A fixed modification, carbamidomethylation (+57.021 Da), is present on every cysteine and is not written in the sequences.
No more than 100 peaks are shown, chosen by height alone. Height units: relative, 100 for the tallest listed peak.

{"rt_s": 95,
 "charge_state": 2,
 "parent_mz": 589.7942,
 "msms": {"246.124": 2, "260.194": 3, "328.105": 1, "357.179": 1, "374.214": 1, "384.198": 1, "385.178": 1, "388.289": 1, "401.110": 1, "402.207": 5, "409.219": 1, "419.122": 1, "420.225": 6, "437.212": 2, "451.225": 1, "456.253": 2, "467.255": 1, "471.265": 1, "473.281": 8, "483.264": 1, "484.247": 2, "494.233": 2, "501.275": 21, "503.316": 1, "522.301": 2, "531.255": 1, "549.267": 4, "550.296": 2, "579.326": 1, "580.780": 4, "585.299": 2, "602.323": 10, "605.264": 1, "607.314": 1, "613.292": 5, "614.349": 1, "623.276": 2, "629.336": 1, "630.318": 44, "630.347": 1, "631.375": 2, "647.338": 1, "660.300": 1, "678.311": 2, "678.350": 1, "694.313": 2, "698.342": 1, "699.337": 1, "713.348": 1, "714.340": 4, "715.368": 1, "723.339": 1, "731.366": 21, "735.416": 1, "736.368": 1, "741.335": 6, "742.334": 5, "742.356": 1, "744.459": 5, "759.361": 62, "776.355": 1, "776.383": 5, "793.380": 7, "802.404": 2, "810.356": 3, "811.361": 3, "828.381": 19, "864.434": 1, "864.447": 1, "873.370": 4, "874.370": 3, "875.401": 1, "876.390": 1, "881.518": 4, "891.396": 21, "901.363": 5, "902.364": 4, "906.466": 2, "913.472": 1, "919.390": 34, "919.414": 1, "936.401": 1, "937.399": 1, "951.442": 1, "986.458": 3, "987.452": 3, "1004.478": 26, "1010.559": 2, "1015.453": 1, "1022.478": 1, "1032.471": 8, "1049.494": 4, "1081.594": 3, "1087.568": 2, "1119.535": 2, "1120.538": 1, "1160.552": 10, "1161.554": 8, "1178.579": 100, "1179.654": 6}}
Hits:
  RASSVEECIK 99%
Modified residues: only the fixed ones; Chemical formula: C47H83N15O18S; Theoretical neutral mass: 1177.5761 Da; Explained intensity: 68%; Backbone bonds with an ion: 8 of 9; Precursor neutral mass: 1177.574 Da; Order not shown by the fragments: none
Fragment ions:
y_2 +IK 260.19
y_3 +C 420.23
y_4 +E 549.27
y_5 +E 678.31
y_8 +SSV 951.44
y_9 +A 1022.48
b_4 402.21
b_5 +V 501.28
b_6 +E 630.32
b_7 +E 759.36
b_8 +C 919.39
b_9 +I 1032.47
y_4-H2O 531.26
y_5-H2O 660.30
b_4-H2O 384.20
b_4-NH3 385.18
b_5-H2O 483.26
b_5-NH3 484.25
b_6-NH3 613.29
b_9-NH3 1015.45
a_4 374.21
a_5 473.28
a_6 602.32
a_7 731.37
a_8 891.40
a_9 1004.48
precursor 1178.58
int EEC-H2O 401.11
int EEC 419.12

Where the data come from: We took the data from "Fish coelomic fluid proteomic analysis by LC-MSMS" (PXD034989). The proteins were cleaved with trypsin. These spectra were measured on timsTOF Pro.